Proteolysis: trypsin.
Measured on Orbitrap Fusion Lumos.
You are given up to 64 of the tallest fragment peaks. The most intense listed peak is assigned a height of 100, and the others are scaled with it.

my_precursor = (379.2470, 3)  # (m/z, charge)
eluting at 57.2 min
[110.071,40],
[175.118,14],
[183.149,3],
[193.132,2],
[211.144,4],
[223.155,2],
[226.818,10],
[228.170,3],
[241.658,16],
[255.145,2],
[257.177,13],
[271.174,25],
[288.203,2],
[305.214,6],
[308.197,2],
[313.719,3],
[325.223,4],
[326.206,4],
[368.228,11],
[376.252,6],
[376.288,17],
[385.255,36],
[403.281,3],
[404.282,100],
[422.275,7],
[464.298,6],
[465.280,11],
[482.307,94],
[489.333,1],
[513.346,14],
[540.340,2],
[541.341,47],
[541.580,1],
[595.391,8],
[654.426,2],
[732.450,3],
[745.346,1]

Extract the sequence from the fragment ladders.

Converting the precursor at m/z 379.2470 (3+) to neutral mass gives 1134.719 Da.

From the C-terminus, the y series, with water plus one proton (19.018) as its origin:
y1 175.118: +156.100 = R
y2 288.203: +113.085 = L/I
y3 385.255: +97.052 = P
y4 482.307: +97.052 = P
y5 595.391: +113.084 = L/I
y6 732.450: +137.059 = H
What remains between the final y ion and the whole peptide (MH+)? 403.28 = V with the terminal +304.21

b series, N-terminal end first, starting from the mass of a proton (1.007):
b1 404.282: +403.275 = V with the terminal +304.21
b2 541.341: +137.059 = H
b3 654.426: +113.085 = L/I

The matched peptide is (+304.21)-VHLPPLR, calculated mass 1134.720 Da. Caveat: nothing in these steps tells L from I.

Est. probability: 99%
Peak annotations: 110.071 (imm H), 175.118 (y1+), 183.149 (int(LP-CO)), 193.132 (y3++), 211.144 (int(LP)), 241.658 (y4++), 271.174 (b2++), 288.203 (y2+), 305.214 (intact tag), 308.197 (int(LPP)), 368.228 (y3-NH3+), 376.288 (a1+), 385.255 (y3+), 404.282 (b1+), 464.298 (y4-H2O+), 465.280 (y4-NH3+), 482.307 (y4+), 513.346 (a2+), 541.341 (b2+), 595.391 (y5+), 654.426 (b3+), 732.450 (y6+)